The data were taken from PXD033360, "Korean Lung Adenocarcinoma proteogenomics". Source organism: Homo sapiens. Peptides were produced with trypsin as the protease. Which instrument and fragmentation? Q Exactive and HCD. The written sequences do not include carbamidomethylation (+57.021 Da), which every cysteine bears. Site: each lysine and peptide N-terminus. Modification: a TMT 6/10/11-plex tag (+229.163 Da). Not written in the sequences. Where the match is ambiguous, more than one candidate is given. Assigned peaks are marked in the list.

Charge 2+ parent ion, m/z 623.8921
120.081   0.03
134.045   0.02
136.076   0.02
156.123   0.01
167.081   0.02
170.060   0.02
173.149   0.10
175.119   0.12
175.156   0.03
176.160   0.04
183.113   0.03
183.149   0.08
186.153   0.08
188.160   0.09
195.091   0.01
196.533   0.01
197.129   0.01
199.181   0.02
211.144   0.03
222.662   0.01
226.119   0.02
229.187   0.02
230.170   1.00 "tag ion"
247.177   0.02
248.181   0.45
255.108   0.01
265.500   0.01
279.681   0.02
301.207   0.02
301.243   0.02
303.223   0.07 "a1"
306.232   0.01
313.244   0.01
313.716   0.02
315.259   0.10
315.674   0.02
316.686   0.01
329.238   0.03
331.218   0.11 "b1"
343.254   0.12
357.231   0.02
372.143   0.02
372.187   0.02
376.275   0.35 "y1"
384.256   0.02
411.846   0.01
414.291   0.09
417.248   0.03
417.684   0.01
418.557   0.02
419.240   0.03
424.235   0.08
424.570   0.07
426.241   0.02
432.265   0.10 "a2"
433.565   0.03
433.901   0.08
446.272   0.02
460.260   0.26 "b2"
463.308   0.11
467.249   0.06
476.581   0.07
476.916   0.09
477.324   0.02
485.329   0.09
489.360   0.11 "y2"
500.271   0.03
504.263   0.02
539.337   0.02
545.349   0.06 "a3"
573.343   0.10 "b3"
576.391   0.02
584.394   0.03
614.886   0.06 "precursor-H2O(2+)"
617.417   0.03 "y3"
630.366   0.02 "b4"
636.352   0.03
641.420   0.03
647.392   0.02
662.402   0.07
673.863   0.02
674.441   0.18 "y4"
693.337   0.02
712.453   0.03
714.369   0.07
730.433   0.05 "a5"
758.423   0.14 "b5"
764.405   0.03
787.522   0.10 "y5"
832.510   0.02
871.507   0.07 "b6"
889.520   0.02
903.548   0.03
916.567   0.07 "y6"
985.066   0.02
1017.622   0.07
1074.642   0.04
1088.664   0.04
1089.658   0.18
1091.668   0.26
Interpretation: TEIGQIK (confidence 99%)
PTMs: only the fixed ones; Elemental formula: C50[13C]8H101N11[15N]2O16; Calculated mass: 1245.7698 Da; Matched intensity: 43%; Precursor neutral mass: 1245.770 Da; Order taken from the database: none